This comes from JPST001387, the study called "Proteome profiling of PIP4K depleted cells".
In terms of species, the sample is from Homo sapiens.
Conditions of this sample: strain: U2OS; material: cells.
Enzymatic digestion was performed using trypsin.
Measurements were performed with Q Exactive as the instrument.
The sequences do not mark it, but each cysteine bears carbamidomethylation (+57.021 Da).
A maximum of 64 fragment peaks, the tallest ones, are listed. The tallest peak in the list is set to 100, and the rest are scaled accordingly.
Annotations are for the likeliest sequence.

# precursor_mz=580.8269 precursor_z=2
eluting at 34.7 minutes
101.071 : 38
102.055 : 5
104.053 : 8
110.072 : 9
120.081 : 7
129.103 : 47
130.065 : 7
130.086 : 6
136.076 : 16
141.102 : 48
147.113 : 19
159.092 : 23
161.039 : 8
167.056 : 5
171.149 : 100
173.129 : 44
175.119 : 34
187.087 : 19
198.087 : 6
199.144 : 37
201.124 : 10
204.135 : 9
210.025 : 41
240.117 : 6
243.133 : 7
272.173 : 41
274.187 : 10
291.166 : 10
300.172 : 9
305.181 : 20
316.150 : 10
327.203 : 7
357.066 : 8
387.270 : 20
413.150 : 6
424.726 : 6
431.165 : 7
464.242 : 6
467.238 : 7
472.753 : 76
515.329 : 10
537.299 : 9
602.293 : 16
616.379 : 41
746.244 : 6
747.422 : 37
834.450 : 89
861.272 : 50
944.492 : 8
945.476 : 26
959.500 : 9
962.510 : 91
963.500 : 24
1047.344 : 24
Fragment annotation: 101.071: imm Q | 104.053: imm M | 171.149: a2 | 175.119: y1 | 199.144: b2 | 274.187: y2 | 327.203: b3 | 387.270: y3 | 472.753: y8-H2O^2 | 515.329: y4 | 616.379: y5 | 747.422: y6 | 834.450: y7 | 944.492: y8-H2O | 945.476: y8-NH3 | 962.510: y8
Putative peptide: VVQSMTQLVR
Match probability: 99%
Monoisotopic mass: 1159.6383 Da; Precursor error: +0.8 ppm; Intensity explained: 51%; Source protein: (E3-independent) E2 ubiquitin-conjugating enzyme (UBE2O, Q9C0C9); Protein positions: 1108-1117; Organism: Homo sapiens; Observed mass: 1159.639 Da; Order not fixed by the main ion series: none